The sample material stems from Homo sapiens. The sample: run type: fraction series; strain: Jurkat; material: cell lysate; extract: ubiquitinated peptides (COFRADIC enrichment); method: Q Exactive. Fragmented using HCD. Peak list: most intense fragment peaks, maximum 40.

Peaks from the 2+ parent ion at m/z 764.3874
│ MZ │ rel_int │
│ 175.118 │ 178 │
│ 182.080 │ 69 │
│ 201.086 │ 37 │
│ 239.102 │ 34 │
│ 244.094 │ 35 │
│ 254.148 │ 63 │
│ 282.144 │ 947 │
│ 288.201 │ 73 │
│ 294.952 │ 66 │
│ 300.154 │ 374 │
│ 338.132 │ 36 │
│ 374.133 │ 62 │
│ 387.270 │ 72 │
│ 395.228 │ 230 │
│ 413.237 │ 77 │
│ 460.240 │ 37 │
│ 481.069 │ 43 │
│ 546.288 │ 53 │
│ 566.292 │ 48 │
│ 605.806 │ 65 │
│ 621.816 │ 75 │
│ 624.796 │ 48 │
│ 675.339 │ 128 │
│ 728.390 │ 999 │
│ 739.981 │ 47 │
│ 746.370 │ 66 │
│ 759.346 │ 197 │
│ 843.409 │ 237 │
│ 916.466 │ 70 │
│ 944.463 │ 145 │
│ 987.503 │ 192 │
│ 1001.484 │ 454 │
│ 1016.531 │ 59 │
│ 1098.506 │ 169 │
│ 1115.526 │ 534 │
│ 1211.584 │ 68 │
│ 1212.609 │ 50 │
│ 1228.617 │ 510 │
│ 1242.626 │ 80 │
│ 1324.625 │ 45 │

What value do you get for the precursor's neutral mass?
Using (m/z − 1.00728) × 2, the mass is 1526.760 Da.

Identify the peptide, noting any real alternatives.
(ac)-EKLNGTDPEDVIR (confident)

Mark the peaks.
175.118: y(1)+
288.201: y(2)+
387.270: y(3)+
728.390: y(6)+
843.409: y(7)+
944.463: y(8)+
1001.484: y(9)+
1115.526: y(10)+
1228.617: y(11)+
300.154: b(2)+
413.237: b(3)+
1098.506: y(10)-NH3+
1211.584: y(11)-NH3+
605.806: y(11)-H2O++
282.144: b(2)-H2O+
395.228: b(3)-H2O+
566.292: b(5)-H2O+

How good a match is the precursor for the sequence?
Referenced to the computed m/z of 764.3861, the error is +1.7 ppm.

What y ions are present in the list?
y1, y2, y3, y6, y7, y8, y9, y10 and y11.

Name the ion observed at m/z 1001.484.
Assignment for m/z 1001.484: y(9)+, i.e. the last 9 residues (GTDPEDVIR), charge 1+.

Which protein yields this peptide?
Myosin regulatory light polypeptide 9 (MYL9, P24844), residues 92 to 104 (shared; other genes: 2).